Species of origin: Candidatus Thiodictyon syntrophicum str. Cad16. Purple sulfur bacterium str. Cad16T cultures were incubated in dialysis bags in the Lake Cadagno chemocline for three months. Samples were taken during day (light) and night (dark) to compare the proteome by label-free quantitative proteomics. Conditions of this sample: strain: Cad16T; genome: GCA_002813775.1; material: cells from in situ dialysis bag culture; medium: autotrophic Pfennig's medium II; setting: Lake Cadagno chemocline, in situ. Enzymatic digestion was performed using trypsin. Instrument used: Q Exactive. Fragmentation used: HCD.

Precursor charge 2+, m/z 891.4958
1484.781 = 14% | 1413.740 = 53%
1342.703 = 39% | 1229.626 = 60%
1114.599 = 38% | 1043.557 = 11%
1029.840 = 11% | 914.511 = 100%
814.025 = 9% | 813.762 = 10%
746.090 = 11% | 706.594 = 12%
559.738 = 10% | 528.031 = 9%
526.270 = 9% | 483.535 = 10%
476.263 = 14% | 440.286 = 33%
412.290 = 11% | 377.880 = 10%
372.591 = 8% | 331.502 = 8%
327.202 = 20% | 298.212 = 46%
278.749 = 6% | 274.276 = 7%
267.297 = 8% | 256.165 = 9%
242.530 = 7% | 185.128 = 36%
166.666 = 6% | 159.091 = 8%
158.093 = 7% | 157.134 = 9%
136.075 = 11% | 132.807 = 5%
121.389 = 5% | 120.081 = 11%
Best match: ALLAALDAEPLLDLGMR
Match confidence: secure
Other contenders: nothing close
Chemical formula: C79H136N20O24S | Calculated mass: 1780.9757 Da | From protein: Nicotinate-nucleotide--dimethylbenzimidazole phosphoribosyltransferase (cobT, A0A2K8U8N6) | Residues: 300-316 | Residues the ladder does not order: A1-L2, P10-D13, L14-R17
Fragment annotation: a2 157.13; y1-NH3 158.09; b2 185.13; int LAA 256.17; b3 298.21; a5 412.29; b5 440.29; y4 476.26; y8 914.51; y9 1043.56; y10 1114.60; y11 1229.63; y12 1342.70; y13 1413.74; y14 1484.78